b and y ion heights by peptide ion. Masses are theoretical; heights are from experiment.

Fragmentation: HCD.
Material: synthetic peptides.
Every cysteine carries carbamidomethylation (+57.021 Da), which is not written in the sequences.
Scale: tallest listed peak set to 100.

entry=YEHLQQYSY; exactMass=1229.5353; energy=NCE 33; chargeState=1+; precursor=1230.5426
(430.172, 100%) (b3)
(543.256, 34%) (b4)
(671.315, 32%) (b5)
(799.373, 36%) (b6)
(938.437, 13%) (y7)
(962.437, 16%) (b7)
(1049.469, 5%) (b8)
//

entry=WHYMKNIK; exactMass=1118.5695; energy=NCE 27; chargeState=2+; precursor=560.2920
(147.113, 28%) (y1)
(260.197, 12%) (y2)
(324.146, 77%) (b2)
(467.252, 82%) (y7 2+)
(487.209, 13%) (b3)
(633.375, 22%) (y5)
(796.439, 100%) (y6)
(933.497, 10%) (y7)
(973.471, 19%) (b7)
//

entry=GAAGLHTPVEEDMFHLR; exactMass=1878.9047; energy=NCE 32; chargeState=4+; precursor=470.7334
(129.066, 68%) (b2)
(175.119, 37%) (y1)
(200.103, 6%) (b3)
(213.135, 26%) (y3 2+)
(286.669, 27%) (y4 2+)
(288.203, 34%) (y2)
(352.189, 29%) (y5 2+)
(409.703, 20%) (y6 2+)
(424.873, 6%) (y10 3+)
(425.262, 78%) (y3)
(474.224, 14%) (y7 2+)
(504.242, 21%) (y12 3+)
(538.745, 12%) (y8 2+)
(560.944, 19%) (y14 3+)
(572.330, 100%) (y4)
(584.623, 40%) (y15 3+)
(588.279, 7%) (y9 2+)
(608.302, 2%) (y16 3+)
(608.315, 2%) (b7)
(636.806, 50%) (y10 2+)
(687.330, 28%) (y11 2+)
(703.371, 57%) (y5)
(705.368, 3%) (b8)
(755.859, 3%) (y12 2+)
(818.398, 47%) (y6)
(947.440, 28%) (y7)
(1076.483, 33%) (y8)
(1175.551, 9%) (y9)
(1272.604, 8%) (y10)
//

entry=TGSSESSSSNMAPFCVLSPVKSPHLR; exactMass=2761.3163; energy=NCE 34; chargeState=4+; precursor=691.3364
(159.076, 7%) (b2)
(175.119, 19%) (y1)
(288.203, 6%) (y2)
(369.224, 3%) (y6 2+)
(425.262, 2%) (y3)
(467.285, 10%) (y8 2+)
(510.801, 11%) (y9 2+)
(522.315, 14%) (y4)
(546.305, 23%) (y14 3+)
(567.343, 6%) (y10 2+)
(609.347, 21%) (y5)
(616.877, 6%) (y11 2+)
(696.893, 24%) (y12 2+)
(737.442, 11%) (y6)
(770.427, 16%) (y13 2+)
(818.953, 100%) (y14 2+)
(854.472, 20%) (y15 2+)
(933.563, 38%) (y8)
(1020.595, 23%) (y9)
(1133.679, 13%) (y10)
(1232.747, 5%) (y11)
(1392.778, 3%) (y12)
//

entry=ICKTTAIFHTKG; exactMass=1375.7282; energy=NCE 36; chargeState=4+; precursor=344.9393
(204.134, 47%) (y2)
(221.624, 42%) (y4 2+)
(252.136, 9%) (b4 2+)
(295.158, 15%) (y5 2+)
(305.182, 100%) (y3)
(351.700, 6%) (y6 2+)
(442.241, 85%) (y4)
(589.309, 54%) (y5)
(675.349, 9%) (b6)
(702.393, 13%) (y6)
(773.430, 17%) (y7)
(874.478, 4%) (y8)
//

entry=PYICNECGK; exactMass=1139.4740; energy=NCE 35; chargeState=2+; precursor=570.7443
(147.113, 36%) (y1)
(204.134, 40%) (y2)
(261.123, 100%) (b2)
(364.165, 69%) (y3)
(374.207, 9%) (b3)
(493.208, 30%) (y4)
(607.250, 29%) (y5)
(767.281, 71%) (y6)
(880.365, 89%) (y7)
(1043.428, 48%) (y8)
//

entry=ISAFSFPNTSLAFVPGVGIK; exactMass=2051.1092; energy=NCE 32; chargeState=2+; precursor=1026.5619
(147.113, 3%) (y1)
(201.123, 3%) (b2)
(260.197, 1%) (y2)
(272.160, 6%) (b3)
(317.218, 9%) (y3)
(416.287, 3%) (y4)
(419.229, 3%) (b4)
(473.308, 3%) (y5)
(506.261, 2%) (b5)
(570.361, 100%) (y6)
(653.329, 2%) (b6)
(669.429, 13%) (y7)
(700.401, 3%) (y14 2+)
(773.935, 2%) (y15 2+)
(816.498, 8%) (y8)
(887.535, 9%) (y9)
(965.473, 1%) (b9)
(1000.619, 4%) (y10)
(1087.651, 4%) (y11)
(1188.699, 3%) (y12)
(1236.626, 1%) (b12)
(1302.742, 2%) (y13)
(1399.794, 19%) (y14)
(1546.863, 2%) (y15)
(1633.895, 2%) (y16)
(1780.963, 1%) (y17)
//

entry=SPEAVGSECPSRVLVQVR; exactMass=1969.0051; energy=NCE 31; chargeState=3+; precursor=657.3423
(175.119, 6%) (y1)
(185.092, 14%) (b2)
(314.135, 15%) (b3)
(385.172, 15%) (b4)
(402.246, 1%) (y3)
(484.240, 5%) (b5)
(501.314, 1%) (y4)
(527.330, 2%) (y9 2+)
(607.345, 10%) (y10 2+)
(614.398, 1%) (y5)
(671.867, 4%) (y11 2+)
(715.383, 12%) (y12 2+)
(743.893, 100%) (y13 2+)
(793.428, 46%) (y14 2+)
(828.946, 50%) (y15 2+)
(893.467, 35%) (y16 2+)
(898.454, 1%) (b17 2+)
(941.994, 1%) (y17 2+)
//

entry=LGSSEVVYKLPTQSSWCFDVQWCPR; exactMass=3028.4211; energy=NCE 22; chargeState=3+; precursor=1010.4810
(171.113, 6%) (b2)
(175.119, 6%) (y1)
(258.145, 5%) (b3)
(272.172, 78%) (y2)
(345.177, 4%) (b4)
(432.202, 100%) (y3)
(474.219, 23%) (b5)
(554.256, 5%) (y8 2+)
(573.288, 44%) (b6)
(587.329, 3%) (b11 2+)
(618.282, 78%) (y4)
(634.271, 23%) (y9 2+)
(637.853, 3%) (b12 2+)
(672.356, 44%) (b7)
(701.882, 13%) (b13 2+)
(727.311, 27%) (y10 2+)
(745.398, 10%) (b14 2+)
(746.340, 85%) (y5)
(788.914, 14%) (b15 2+)
(814.343, 5%) (y12 2+)
(835.420, 26%) (b8)
(845.409, 36%) (y6)
(878.372, 8%) (y13 2+)
(881.954, 15%) (b16 2+)
(960.436, 64%) (y7)
(961.969, 24%) (b17 2+)
(963.515, 27%) (b9)
(977.422, 88%) (y15 2+)
(1033.964, 28%) (y16 2+)
(1035.504, 14%) (b18 2+)
(1076.599, 72%) (b10)
(1093.017, 30%) (b19 2+)
(1098.012, 35%) (y17 2+)
(1107.504, 72%) (y8)
(1142.551, 16%) (b20 2+)
(1179.543, 67%) (y18 2+)
(1206.581, 20%) (b21 2+)
(1229.078, 59%) (y19 2+)
(1267.535, 66%) (y9)
(1274.699, 8%) (b12)
(1278.612, 32%) (y20 2+)
(1299.620, 18%) (b22 2+)
(1343.133, 7%) (y21 2+)
(1379.636, 11%) (b23 2+)
(1386.649, 5%) (y22 2+)
(1402.758, 10%) (b13)
(1453.614, 20%) (y10)
(1489.790, 4%) (b14)
(1540.646, 10%) (y11)
(1576.822, 9%) (b15)
(1627.678, 10%) (y12)
(1762.901, 5%) (b16)
//